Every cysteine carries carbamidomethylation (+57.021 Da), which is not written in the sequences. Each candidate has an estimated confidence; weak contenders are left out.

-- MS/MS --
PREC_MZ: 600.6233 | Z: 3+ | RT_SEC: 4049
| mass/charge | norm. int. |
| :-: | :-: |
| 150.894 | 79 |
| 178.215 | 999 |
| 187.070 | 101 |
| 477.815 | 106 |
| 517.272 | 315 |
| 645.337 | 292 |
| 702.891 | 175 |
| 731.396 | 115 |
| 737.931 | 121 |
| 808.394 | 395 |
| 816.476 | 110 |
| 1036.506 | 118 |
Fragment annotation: 517.272 y4, 645.337 y5, 808.394 y6, 1036.506 y8, 187.070 b2
Top candidate: ADFSTK(+114.04)DIYQDLNR [0.90]
Precursor mass error: -0.3 ppm; Intensity explained: 42%; Backbone bonds with an ion: 5 of 13; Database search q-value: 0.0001; Measured neutral mass: 1798.848 Da; Residues the ladder does not order: A1-D2, F3-K6, D7-I8, D11-R14

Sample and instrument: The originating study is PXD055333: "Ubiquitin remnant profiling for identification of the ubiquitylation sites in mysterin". Origin (species): Homo sapiens. The study maps ubiquitylation sites in the ubiquitin ligase mysterin by ubiquitin remnant (K-ε-GG) profiling. HEK293T cells transiently expressed FLAG-tagged wild-type mysterin or its RING finger, RZ finger, ATPase, or combined mutants, or an empty mock control, each in duplicate. Enzymatic digestion was performed using trypsin. Instrument: Orbitrap Fusion Lumos; fragmentation: HCD.